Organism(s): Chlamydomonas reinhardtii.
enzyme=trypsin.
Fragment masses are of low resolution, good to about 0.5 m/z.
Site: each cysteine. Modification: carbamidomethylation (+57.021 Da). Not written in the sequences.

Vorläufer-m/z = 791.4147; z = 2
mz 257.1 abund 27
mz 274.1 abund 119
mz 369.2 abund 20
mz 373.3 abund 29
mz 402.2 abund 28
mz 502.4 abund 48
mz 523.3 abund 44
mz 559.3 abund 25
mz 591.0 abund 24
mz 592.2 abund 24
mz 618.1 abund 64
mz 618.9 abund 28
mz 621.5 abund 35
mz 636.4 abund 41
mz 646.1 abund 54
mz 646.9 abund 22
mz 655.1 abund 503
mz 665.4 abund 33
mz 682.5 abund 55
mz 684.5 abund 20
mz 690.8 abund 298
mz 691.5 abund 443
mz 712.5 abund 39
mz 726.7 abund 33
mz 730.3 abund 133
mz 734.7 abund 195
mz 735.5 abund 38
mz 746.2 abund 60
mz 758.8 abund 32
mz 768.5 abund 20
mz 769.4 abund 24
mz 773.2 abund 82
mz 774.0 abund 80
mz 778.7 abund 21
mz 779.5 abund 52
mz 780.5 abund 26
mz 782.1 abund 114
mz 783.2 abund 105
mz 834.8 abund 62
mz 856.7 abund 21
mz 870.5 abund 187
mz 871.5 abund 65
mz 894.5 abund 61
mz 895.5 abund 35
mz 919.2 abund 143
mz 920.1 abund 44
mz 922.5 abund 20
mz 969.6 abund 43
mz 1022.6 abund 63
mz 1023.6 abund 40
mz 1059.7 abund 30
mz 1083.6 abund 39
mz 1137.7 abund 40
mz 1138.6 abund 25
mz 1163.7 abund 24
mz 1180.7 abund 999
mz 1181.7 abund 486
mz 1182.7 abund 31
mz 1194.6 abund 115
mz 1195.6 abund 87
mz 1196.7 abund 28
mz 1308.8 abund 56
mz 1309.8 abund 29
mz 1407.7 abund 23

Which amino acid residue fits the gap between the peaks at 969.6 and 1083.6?
Subtraction gives 114.0, which matches the residue mass of asparagine (N) (114.0).

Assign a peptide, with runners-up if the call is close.
1) LCKPNVSFLNFSR (99%)

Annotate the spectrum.
y4 523.3, y5 636.4, y7 870.5, y8 969.6, y9 1083.6, y10 1180.7, y10 2+ 591.0, y11 1308.8, y11 2+ 655.1, y12 2+ 734.7, b2 274.1, b3 402.2, b6 712.5, b9 1059.7, b12 1407.7, y10-NH3 1163.7, a6 684.5, precursor-H2O 2+ 782.1, y7 M+1 871.5, y10 M+1 1181.7, y11 M+1 1309.8

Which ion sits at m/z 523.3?
The identity of the m/z 523.3 peak is y4: the last 4 residues (NFSR), charge 1+.